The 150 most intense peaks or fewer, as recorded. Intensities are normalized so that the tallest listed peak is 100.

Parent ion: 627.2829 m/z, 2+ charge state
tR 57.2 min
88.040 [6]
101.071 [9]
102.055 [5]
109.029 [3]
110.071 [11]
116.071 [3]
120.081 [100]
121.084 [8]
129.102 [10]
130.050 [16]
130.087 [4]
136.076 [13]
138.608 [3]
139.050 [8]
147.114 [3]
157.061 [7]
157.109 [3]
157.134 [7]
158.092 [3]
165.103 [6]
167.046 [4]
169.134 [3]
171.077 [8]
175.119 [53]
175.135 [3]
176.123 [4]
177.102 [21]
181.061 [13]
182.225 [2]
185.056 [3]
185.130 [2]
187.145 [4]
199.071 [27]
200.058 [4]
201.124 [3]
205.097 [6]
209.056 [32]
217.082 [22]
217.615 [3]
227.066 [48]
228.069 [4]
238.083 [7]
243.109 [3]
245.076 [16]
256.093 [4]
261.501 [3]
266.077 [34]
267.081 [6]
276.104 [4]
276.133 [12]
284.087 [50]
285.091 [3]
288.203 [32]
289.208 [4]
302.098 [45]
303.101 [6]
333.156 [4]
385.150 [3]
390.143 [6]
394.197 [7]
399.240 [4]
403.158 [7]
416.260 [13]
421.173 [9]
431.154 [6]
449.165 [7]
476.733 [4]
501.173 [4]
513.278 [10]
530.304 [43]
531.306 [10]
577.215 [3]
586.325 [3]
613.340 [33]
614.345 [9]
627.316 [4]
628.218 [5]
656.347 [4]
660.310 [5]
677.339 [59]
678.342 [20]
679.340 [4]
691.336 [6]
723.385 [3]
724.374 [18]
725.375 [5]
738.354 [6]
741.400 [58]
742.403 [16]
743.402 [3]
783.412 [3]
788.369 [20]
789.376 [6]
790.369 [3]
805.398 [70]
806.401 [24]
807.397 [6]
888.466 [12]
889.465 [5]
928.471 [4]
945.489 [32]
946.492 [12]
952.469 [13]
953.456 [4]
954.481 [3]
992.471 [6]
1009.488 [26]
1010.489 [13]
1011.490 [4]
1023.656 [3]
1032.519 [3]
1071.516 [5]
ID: [Acetyl]-DSGFQM[Oxidation]NQLR
Match probability: 0.85
Modifications: acetylation on the N-terminus and oxidation on M6
Calculated mass: 1252.5506 Da
Precursor error: +0.5 ppm
Matched intensity: 74%
Bonds covered: 8 of 9
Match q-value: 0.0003
Protein's organism: Homo sapiens
Annotation:
120.081 → immonium F
805.398 → y(6)
677.339 → y(5)
741.400 → y(6)-CH4SO
175.119 → y(1)
284.087 → b(3)-H2O
227.066 → b(2)-H2O
302.098 → b(3)
530.304 → y(4)
613.340 → y(5)-CH4SO
945.489 → y(8)-CH4SO
288.203 → y(2)
1009.488 → y(8)
806.401 → y(6)+i
217.082 → a(2)
177.102 → int GF-CO
788.369 → y(6)-NH3
678.342 → y(5)+i
130.050 → a(1)
245.076 → b(2)
742.403 → y(6)-CH4SO+i
1010.489 → y(8)+i
416.260 → y(3)
952.469 → y(7)
946.492 → y(8)-CH4SO+i
276.133 → int FQ
888.466 → y(7)-CH4SO
531.306 → y(4)+i
513.278 → y(4)-NH3
101.071 → immonium Q
614.345 → y(5)-CH4SO+i
421.173 → a(4)
121.084 → immonium F+i
449.165 → b(4)
789.376 → y(6)-NH3+i
205.097 → int GF
88.040 → immonium D
390.143 → int QM[Oxidation]N
303.101 → b(3)+i
431.154 → b(4)-H2O
807.397 → y(6)+2i
889.465 → y(7)-CH4SO+i
660.310 → y(5)-NH3
276.104 → int QM[Oxidation]
333.156 → int GFQ
228.069 → b(2)-H2O+i
1011.490 → y(8)+2i
679.340 → y(5)+2i
176.123 → y(1)+i
289.208 → y(2)+i
476.733 → y(7)(2+)
1032.519 → y(9)-CH4SO
743.402 → y(6)-CH4SO+2i
285.091 → b(3)-H2O+i
243.109 → int NQ
158.092 → y(1)-NH3
157.109 → y(1)-H2O

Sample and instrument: The biological material was derived from Homo sapiens. Sample details: material: wound fluid; clinical group: fingertip amputation wound; treatment: silicone finger cap. The digesting enzyme was trypsin. Note that the instrument was Q Exactive HF.